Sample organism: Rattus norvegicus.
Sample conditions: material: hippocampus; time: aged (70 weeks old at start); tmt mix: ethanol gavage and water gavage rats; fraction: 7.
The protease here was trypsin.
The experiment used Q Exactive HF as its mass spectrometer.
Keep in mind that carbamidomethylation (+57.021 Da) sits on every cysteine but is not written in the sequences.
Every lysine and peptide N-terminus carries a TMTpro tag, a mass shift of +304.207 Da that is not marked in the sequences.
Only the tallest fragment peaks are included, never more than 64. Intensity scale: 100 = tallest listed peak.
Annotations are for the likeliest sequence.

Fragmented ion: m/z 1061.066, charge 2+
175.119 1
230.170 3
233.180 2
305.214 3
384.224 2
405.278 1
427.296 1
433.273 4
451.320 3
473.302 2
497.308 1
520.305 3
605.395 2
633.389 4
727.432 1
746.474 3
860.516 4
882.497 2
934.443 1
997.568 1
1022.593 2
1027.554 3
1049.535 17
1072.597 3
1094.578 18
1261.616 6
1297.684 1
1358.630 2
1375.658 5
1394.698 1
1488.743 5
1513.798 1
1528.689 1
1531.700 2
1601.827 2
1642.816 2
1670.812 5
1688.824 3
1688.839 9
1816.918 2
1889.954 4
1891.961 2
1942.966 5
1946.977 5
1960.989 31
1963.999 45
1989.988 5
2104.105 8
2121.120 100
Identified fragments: 305.214 (tag ion), 405.278 (a1), 433.273 (b1), 451.320 (y1), 520.305 (b2), 605.395 (a3), 633.389 (b3), 727.432 (y3), 746.474 (b4), 860.516 (b5), 1027.554 (y5), 1094.578 (b7), 1261.616 (y7), 1358.630 (y8-NH3), 1375.658 (y8), 1394.698 (b9), 1488.743 (y9), 1601.827 (y10), 1642.816 (a11), 1670.812 (b11), 2121.120 (prec)
Proposed peptides: {"QSIINPDWNFEK + a sodium ion in place of a proton (+21.982 Da) (site open)": "90%"}